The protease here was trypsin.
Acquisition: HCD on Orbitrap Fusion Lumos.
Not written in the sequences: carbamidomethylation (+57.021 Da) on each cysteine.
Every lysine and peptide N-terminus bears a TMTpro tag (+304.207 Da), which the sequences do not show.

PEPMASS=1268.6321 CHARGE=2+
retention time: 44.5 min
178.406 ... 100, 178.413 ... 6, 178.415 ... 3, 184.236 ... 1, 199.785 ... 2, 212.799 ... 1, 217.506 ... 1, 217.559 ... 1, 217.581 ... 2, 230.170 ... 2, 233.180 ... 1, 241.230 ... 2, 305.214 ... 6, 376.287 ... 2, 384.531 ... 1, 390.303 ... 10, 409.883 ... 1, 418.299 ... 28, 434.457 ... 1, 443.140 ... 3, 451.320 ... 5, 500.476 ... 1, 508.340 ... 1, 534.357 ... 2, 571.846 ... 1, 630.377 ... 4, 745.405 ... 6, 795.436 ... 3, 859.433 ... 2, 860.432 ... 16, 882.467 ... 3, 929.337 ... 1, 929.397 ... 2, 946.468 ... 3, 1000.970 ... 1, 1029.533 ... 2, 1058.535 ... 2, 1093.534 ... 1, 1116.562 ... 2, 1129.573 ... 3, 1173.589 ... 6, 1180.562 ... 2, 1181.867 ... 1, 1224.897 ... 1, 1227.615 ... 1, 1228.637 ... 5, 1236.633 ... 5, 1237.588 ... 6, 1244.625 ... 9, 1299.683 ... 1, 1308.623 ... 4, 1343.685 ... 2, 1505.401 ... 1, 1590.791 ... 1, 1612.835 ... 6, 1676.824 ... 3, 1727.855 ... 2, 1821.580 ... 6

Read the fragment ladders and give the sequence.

The neutral mass calculated from the precursor m/z 1268.6321 and charge 2+ is 2535.250 Da.

The y series is read from the C-terminus and starts from water plus a proton (19.018):
y1 451.320: +432.302 = K(+304.21)
y(n) 859.433: +408.113 = a gap (residues unknown)
y(n) 946.468: +87.035 = S
y(n) 1093.534: +147.066 = F
y(n) 1180.562: +87.028 = S
y(n) 1237.588: +57.026 = G
y(n) 1308.623: +71.035 = A
y(n) 1676.824: +368.201 = a gap (residues unknown)
Gap between the last y ion and the whole peptide (MH+): 859.43 = a gap (residues unknown)

b ions in order from the N-terminus, measured from a proton (1.007):
b1 418.299: +417.292 = L/I with the terminal +304.21
b3 630.377: +212.078 = a gap, perhaps D + P
b4 745.405: +115.028 = D
b5 860.432: +115.027 = D
b7 1058.535: +198.103 = a gap, perhaps P + T
b8 1129.573: +71.038 = A
b9 1228.637: +99.064 = V
b10 1299.683: +71.046 = A
b(n) 1590.791: +291.108 = a gap, perhaps Q + Y

Together the steps give L<212.078>DD<198.103>AVAGSFS<408.113>K, with each open stretch written as its mass. L stands for leucine or isoleucine, which have the same mass.

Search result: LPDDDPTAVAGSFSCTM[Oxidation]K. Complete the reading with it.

212.078 Da is PD, whose residues add up to 212.080.
198.103 Da is PT, whose residues add up to 198.100.
408.113 Da is C[Carbamidomethyl]TM[Oxidation], whose residues add up to 408.114.
Calculated mass 2535.248 Da; observed 2535.250 Da.

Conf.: 99%
Peak annotations: 418.299 = b1; 860.432 = b5; 390.303 = a1; 1244.625 = y9-CH4SO; 305.214 = cleaved tag; 745.405 = b4; 1612.835 = y13-CH4SO; 1237.588 = y8; 1173.589 = y8-CH4SO; 1236.633 = precursor-CH4SO^2; 1228.637 = b9; 451.320 = y1; 1308.623 = y9; 630.377 = b3; 1676.824 = y13; 1129.573 = b8; 443.140 = PDDD internal; 946.468 = y5; 882.467 = y5-CH4SO; 795.436 = y4-CH4SO; 1058.535 = b7; 1727.855 = y14-CH4SO; 1116.562 = y7-CH4SO; 859.433 = y4; 534.357 = y2-CH4SO; 1029.533 = y6-CH4SO; 1180.562 = y7; 1299.683 = b10; 1590.791 = b13; 1093.534 = y6